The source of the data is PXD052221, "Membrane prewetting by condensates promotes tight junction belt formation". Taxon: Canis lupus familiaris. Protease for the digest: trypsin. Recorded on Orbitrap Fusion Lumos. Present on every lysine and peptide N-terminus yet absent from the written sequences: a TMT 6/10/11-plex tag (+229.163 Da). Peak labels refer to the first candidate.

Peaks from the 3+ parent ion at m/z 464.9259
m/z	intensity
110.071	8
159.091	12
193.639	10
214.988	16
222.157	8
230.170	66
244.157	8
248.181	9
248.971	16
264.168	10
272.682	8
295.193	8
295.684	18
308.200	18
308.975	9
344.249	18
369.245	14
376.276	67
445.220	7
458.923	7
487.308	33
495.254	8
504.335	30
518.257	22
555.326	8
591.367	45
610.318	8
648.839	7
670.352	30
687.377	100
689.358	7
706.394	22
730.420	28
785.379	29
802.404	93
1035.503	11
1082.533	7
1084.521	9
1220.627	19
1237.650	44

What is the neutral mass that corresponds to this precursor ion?
Subtract 1.00728 from the m/z and multiply the result by 3: 1391.756 Da.

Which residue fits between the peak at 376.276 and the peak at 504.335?
Gap of 128.059 observed, consistent with residue mass 128.059 for glutamine (Q).

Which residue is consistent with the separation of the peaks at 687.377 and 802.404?
The gap equals 115.027 and corresponds to aspartate (D), which has a residue mass of 115.027.

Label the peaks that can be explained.
376.276 = y1 +K, 504.335 = y2 +Q, 591.367 = y3 +S, 706.394 = y4 +D, 193.639 = b1++ +R, 687.377 = b3 +WD, 802.404 = b4 +D, 445.220 = b5++ +S, 487.308 = y2-NH3, 244.157 = y2-NH3++, 555.326 = b2-NH3, 670.352 = b3-NH3, 785.379 = b4-NH3, 458.923 = precursor-H2O+++, 159.091 = imm(W), 230.170 = tag ion

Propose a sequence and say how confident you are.
RWDDSQK
Conf.: confident

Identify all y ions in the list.
y1, y2, y3 and y4.